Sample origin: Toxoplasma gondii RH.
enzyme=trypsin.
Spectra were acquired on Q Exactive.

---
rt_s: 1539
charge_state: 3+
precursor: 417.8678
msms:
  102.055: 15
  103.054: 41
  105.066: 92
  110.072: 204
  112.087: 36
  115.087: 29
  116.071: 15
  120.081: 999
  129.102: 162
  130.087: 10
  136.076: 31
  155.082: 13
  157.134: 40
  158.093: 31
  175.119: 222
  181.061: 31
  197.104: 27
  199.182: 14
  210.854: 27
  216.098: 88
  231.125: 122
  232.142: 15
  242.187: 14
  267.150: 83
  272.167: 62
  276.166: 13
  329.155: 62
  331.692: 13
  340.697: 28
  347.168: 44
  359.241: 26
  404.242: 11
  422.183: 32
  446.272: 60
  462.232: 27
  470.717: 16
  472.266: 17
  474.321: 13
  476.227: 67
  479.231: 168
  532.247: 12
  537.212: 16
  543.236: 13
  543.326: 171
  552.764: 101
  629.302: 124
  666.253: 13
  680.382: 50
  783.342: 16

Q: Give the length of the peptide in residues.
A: It has 11 residues.

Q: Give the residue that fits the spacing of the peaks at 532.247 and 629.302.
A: Delta = 97.055; match: proline (P) (residue mass 97.053).

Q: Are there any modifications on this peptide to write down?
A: None.

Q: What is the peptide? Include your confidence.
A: FFGRDPNAGDR
Match probability: 99%
Could also be: -

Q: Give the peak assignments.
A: Imm-R-NH3 112.087 | Imm-F 120.081 | y1-NH3 158.093 | y1 175.119 | a2 267.150 | y3-H2O 329.155 | y3 347.168 | y9-NH3++ 470.717 | int(FGRD) 476.227 | y9++ 479.231 | y5 532.247 | y10++ 552.764 | y6 629.302
Probable second peptide in the scan: SQILKHPSLAR, 3+, precursor 417.25. Ions: b2 216.098 | y3 359.241 | y4 446.272 | y5 543.326 | y6 680.382